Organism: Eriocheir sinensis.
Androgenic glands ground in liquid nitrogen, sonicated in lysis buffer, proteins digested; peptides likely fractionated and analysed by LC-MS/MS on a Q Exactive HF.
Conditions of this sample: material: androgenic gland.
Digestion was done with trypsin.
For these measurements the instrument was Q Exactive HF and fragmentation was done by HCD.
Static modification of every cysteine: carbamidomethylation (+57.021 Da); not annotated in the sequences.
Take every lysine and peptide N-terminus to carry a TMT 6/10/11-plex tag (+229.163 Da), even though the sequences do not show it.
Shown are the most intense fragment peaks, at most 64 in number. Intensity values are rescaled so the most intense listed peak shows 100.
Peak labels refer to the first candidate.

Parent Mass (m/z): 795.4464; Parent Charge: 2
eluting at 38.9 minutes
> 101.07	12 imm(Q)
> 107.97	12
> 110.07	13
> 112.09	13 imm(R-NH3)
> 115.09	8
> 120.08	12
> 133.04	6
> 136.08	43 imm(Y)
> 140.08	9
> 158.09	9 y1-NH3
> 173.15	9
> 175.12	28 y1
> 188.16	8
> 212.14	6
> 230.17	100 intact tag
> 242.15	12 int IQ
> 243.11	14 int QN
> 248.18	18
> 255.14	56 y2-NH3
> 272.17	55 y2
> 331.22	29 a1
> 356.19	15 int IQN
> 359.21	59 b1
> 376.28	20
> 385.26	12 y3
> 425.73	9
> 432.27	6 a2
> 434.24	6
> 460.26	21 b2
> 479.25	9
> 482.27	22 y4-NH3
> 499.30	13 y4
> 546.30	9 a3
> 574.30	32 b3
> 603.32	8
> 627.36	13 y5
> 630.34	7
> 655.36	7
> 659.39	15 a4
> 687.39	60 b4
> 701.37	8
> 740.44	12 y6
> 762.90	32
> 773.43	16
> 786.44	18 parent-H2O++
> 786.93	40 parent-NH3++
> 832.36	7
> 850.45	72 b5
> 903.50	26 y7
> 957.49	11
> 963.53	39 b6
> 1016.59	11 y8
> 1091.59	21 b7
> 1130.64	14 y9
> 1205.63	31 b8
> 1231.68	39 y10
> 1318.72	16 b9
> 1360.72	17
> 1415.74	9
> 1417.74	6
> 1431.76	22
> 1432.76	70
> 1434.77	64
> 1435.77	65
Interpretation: ETNLYIQNIPR (very high)
Calculated monoisotopic mass: 1588.8776 Da; Error: +0.4 ppm; Matched intensity: 67%; Backbone bonds with an ion: 10 of 10; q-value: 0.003; Order not shown by the fragments: none